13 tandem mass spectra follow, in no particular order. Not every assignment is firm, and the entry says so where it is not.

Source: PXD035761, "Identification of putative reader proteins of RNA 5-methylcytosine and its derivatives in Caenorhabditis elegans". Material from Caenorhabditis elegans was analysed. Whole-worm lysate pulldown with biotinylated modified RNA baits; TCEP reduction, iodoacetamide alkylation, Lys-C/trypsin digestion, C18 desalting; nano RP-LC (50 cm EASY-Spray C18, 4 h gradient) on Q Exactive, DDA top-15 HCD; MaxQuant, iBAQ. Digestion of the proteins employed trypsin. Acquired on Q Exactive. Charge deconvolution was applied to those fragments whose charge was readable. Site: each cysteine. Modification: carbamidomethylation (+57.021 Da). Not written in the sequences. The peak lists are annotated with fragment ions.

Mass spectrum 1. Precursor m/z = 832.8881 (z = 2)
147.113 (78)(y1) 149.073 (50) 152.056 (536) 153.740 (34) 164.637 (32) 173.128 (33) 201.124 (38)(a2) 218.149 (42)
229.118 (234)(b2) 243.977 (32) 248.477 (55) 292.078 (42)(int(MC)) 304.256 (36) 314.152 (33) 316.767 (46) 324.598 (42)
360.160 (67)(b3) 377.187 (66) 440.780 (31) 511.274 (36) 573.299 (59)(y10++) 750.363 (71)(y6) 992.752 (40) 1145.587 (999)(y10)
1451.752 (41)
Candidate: IDMCPANILEETMK, probability 90%
Precursor error: -0.2 ppm
Neutral mass: 1663.762 Da

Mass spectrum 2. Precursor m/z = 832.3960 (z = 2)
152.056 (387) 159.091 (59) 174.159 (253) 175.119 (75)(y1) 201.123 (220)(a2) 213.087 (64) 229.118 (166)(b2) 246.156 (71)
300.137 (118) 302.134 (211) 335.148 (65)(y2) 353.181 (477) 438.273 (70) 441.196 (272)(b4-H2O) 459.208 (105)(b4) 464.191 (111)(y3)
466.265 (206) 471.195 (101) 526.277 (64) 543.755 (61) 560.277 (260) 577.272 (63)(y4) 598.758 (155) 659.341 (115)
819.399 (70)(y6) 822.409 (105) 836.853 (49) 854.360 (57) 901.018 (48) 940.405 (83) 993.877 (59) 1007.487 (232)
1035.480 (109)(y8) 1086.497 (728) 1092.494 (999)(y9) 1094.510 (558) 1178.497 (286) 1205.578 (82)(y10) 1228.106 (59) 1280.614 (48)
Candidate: DLETLGSEEIIECR, probability 99%
Precursor error: +0.2 ppm
Neutral mass: 1662.777 Da

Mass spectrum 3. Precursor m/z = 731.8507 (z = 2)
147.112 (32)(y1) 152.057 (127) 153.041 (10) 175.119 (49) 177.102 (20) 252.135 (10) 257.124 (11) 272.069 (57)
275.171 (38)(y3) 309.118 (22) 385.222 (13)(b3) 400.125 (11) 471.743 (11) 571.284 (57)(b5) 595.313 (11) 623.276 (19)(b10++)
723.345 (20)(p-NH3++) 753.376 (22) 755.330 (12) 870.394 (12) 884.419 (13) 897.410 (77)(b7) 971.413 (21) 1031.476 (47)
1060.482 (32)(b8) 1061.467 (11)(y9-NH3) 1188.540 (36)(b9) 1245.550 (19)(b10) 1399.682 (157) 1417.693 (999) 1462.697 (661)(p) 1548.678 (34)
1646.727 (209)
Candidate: LRDADYYYQGAK, probability 90%
Precursor error: -1.4 ppm
Neutral mass: 1461.687 Da

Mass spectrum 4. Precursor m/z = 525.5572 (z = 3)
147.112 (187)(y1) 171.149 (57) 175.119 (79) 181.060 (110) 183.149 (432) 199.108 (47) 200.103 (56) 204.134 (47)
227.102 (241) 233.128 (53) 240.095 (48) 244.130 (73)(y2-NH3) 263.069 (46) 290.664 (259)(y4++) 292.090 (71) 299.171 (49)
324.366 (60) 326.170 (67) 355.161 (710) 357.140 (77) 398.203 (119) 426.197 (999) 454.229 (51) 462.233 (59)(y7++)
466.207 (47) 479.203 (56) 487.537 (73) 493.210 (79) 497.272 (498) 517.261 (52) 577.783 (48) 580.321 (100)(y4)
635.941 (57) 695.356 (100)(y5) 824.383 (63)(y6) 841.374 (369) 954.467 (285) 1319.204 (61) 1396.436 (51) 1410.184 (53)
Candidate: NM(+15.99)QDM(+15.99)VEDYRNK, probability 90%
Precursor error: -0.2 ppm
Neutral mass: 1573.650 Da

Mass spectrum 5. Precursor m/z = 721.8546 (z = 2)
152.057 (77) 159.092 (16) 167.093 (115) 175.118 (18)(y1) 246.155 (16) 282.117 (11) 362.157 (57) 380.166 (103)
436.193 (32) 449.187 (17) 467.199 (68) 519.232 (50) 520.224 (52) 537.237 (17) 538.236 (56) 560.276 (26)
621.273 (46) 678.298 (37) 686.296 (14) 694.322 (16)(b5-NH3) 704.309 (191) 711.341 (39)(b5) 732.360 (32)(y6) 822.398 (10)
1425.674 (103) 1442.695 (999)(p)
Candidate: RYYIDVNENTR, probability 60%
Neutral mass: 1441.695 Da

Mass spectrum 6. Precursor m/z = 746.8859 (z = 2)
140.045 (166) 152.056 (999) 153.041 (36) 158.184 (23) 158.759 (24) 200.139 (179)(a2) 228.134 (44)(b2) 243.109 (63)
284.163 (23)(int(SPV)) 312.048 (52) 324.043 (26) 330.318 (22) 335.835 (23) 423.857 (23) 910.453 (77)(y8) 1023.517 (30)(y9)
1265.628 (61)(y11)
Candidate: NINQIDYTSPVTK, probability 90%
Precursor error: +0.2 ppm
Neutral mass: 1491.757 Da

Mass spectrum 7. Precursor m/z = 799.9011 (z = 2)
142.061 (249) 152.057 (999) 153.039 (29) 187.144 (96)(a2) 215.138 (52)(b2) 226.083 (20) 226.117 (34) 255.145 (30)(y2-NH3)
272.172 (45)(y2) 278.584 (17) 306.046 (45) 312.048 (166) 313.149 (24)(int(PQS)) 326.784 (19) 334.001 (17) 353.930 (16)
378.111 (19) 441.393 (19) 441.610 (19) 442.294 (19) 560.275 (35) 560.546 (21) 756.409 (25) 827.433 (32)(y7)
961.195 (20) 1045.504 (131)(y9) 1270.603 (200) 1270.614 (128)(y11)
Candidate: TINPQSMALNQEPR, probability 90%
Precursor error: -0.4 ppm
Neutral mass: 1597.788 Da

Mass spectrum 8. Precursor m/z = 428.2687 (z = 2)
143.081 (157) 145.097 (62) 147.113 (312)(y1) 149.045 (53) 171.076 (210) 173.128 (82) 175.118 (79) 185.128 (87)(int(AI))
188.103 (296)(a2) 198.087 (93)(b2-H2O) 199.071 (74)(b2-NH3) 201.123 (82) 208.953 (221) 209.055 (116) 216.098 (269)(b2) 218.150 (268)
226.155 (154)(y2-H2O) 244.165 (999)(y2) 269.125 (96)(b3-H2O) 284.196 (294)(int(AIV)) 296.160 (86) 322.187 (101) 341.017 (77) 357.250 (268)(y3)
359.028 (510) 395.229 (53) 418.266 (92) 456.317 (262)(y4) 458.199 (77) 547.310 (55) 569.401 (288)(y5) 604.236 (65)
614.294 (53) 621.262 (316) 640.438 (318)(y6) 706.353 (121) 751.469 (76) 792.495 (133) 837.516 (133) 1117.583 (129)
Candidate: NTAIVLPK, probability 99%
Precursor error: +0.3 ppm
Neutral mass: 854.523 Da

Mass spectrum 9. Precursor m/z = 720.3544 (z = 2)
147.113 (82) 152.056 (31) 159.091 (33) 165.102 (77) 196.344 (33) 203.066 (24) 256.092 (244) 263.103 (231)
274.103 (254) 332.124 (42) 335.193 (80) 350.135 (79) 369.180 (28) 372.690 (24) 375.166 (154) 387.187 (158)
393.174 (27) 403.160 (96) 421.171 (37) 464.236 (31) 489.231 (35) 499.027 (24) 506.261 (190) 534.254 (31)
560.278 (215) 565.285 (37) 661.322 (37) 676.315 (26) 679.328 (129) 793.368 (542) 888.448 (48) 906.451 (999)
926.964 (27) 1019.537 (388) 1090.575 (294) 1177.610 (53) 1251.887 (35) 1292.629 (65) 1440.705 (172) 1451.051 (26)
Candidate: no confident match
Neutral mass: 1438.694 Da

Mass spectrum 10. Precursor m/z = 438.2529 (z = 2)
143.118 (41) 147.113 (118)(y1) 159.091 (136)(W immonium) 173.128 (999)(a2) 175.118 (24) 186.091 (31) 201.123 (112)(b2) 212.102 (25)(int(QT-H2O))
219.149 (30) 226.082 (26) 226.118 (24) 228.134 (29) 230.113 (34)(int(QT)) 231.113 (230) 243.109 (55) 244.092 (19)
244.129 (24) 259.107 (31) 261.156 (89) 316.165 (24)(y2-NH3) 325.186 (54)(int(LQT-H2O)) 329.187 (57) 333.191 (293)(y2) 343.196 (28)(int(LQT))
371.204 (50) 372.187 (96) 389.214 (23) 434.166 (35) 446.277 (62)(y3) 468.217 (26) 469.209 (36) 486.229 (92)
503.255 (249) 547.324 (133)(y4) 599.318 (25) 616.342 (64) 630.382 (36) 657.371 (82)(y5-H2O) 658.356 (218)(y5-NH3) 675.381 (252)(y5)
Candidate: SLQTIWK, probability 90%
Precursor error: -0.0 ppm
Neutral mass: 874.491 Da

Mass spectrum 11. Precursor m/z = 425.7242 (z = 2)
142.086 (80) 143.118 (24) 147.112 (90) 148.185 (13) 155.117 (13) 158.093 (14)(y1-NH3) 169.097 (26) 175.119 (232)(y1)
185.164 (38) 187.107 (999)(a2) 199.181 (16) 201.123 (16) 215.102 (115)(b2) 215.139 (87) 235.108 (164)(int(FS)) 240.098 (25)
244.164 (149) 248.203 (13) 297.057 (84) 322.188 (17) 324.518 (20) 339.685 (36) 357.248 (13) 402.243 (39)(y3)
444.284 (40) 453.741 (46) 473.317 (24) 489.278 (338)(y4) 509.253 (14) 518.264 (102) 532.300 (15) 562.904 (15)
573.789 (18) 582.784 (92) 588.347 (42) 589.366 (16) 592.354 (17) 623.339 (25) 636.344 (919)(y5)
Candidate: DVFSQVR, probability 55%
Neutral mass: 849.434 Da

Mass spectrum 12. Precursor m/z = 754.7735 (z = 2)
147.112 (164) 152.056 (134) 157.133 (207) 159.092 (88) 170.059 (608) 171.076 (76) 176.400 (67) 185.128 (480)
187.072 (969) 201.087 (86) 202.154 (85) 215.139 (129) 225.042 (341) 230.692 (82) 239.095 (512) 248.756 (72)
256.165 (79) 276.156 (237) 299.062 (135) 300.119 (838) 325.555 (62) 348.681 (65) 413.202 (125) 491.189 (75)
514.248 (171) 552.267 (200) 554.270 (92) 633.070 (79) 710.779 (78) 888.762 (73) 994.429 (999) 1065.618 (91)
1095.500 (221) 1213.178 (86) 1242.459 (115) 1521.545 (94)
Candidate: not identified
Neutral mass: 1507.532 Da

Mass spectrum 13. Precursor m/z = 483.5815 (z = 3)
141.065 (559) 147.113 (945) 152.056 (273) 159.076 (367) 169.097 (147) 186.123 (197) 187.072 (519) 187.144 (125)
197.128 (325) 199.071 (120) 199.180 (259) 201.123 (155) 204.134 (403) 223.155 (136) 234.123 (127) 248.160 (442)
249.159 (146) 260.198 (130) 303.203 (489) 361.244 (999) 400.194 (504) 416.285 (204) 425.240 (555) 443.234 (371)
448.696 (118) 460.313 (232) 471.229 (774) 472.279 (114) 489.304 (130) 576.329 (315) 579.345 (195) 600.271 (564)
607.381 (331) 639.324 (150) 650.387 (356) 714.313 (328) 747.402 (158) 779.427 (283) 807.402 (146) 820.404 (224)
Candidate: unknown
Neutral mass: 1447.723 Da